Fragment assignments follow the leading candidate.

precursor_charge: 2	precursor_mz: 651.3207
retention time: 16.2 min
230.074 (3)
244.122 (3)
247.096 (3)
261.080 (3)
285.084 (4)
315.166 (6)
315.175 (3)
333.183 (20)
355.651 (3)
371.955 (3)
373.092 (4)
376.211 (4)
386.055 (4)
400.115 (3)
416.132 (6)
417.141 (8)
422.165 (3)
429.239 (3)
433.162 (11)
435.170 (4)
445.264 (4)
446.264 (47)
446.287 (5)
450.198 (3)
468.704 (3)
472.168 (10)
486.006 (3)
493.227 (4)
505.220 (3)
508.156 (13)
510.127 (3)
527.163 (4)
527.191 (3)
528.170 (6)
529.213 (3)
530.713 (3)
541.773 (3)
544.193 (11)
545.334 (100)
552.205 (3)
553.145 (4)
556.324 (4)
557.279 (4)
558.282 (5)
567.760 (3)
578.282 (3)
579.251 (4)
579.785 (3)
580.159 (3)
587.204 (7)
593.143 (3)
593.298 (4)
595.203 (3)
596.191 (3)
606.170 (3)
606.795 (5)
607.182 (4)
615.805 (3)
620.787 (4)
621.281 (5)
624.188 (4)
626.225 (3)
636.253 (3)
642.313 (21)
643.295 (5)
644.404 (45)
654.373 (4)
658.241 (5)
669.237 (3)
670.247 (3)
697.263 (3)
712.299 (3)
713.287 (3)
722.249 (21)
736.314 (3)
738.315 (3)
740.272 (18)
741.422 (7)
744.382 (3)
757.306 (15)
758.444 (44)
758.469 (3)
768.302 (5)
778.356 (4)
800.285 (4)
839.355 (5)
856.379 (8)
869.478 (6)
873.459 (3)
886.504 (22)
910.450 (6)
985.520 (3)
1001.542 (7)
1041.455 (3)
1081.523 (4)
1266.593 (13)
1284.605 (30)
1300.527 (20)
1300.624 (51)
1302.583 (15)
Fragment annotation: 333.183 = y(3) +SAR, 446.264 = y(4) +L, 545.334 = y(5) +V, 644.404 = y(6) +V, 758.444 = y(7) +N, 886.504 = y(8) +Q, 1001.542 = y(9) +D, 558.282 = y(10)++ +N, 615.805 = y(11)++ +D, 416.132 = b(4), 544.193 = b(5) +Q, 658.241 = b(6) +N, 757.306 = b(7) +V, 856.379 = b(8) +V, 315.175 = y(3)-H2O, 429.239 = y(4)-NH3, 741.422 = y(7)-NH3, 869.478 = y(8)-NH3, 606.795 = y(11)-H2O++, 527.163 = b(5)-NH3, 740.272 = b(7)-NH3, 839.355 = b(8)-NH3, 642.313 = prec-H2O++, 230.074 = int(DN)
Sequences that fit:
- ADNDQNVVLSAR (99%)
Modified residues: none
Formula: C52H88N18O21
Monoisotopic mass: 1300.6371 Da
Mass error: -7.9 ppm
Explained intensity: 49%
Bond coverage: 9 of 11
Precursor neutral mass: 1300.627 Da
Order not fixed by the main ion series: S10-R12

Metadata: The digest was prepared with trypsin.